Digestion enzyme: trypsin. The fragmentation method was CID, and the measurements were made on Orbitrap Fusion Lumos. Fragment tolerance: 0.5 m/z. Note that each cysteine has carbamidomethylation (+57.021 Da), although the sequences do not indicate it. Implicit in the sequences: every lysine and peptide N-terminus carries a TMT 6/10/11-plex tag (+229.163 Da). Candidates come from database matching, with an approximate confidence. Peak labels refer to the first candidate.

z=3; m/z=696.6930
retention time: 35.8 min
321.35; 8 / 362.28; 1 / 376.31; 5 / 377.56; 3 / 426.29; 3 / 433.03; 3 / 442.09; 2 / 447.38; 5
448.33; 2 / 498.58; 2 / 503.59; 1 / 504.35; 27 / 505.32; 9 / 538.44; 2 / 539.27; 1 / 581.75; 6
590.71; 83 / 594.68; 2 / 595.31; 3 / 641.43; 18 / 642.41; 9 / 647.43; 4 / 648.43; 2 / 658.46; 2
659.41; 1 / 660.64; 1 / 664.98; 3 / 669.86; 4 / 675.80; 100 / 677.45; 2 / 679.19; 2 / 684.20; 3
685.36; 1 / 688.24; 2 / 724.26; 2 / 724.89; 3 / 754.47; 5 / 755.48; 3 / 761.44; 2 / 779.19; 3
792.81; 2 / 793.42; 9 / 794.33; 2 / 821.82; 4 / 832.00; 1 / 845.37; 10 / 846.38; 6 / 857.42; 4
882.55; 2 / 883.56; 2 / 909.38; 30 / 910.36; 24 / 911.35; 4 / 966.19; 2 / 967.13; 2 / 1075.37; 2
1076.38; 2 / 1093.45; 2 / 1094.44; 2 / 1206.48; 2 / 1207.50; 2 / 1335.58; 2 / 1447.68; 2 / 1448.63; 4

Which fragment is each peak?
[(376.31, "y1"), (447.38, "y2"), (504.35, "y3"), (641.43, "y4"), (321.35, "y4 2+"), (754.47, "y5"), (882.55, "y6"), (498.58, "y7 2+"), (590.71, "y9 2+"), (909.38, "b6"), (1093.45, "b8"), (1206.48, "b9"), (1447.68, "b11"), (792.81, "b12 2+"), (538.44, "b8-H2O 2+"), (448.33, "y2 isotope"), (505.32, "y3 isotope"), (642.41, "y4 isotope"), (755.48, "y5 isotope")]

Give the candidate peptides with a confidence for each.
CM[Oxidation]GEADPSIQLHGAK, firm, 99%

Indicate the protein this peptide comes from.
HEAT repeat-containing protein 6 (HEATR6, Q6AI08), residues 720 to 734.

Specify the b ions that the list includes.
b6, b8, b9, b11 and b12.

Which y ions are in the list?
y1, y2, y3, y4, y5, y6, y7 and y9.

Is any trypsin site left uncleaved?
There are none.